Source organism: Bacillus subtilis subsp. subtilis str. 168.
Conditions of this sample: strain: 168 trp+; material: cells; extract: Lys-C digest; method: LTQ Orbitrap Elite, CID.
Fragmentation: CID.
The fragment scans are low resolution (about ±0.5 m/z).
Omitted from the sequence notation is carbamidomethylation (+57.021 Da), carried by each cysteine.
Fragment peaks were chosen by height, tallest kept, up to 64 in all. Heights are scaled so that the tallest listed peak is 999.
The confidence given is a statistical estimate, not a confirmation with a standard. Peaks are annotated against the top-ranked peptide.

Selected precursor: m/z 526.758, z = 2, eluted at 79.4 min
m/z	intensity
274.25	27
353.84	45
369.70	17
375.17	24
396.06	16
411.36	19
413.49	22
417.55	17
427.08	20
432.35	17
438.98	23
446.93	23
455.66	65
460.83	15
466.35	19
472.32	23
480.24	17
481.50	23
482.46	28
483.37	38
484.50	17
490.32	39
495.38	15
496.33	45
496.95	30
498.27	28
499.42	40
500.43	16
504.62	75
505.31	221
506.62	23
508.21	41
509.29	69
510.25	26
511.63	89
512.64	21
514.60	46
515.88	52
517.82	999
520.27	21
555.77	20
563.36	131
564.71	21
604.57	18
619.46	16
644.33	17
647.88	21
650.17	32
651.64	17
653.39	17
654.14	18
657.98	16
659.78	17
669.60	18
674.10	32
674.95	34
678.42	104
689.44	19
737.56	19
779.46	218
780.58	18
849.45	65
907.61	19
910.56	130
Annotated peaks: 563.36 y5, 678.42 y6 +D, 779.46 y7 +T, 910.56 y8 +M, 274.25 b2 +[Carbamyl]-VM, 375.17 b3 +T, 490.32 b4 +D, 849.45 b7 +PYV, 472.32 b4-H2O, 517.82 p-H2O²⁺, 780.58 y7 M+1
Call: [Carbamyl]-VMTDPYVGK, 0.85
Modifications: carbamylation on the N-terminus; Elemental formula: C46H73N11O15S; Monoisotopic mass: 1051.5008 Da; Intensity explained: 52%; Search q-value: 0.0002; Organism: Bacillus subtilis; Neutral mass: 1051.501 Da; Order taken from the database: P5-V7, G8-K9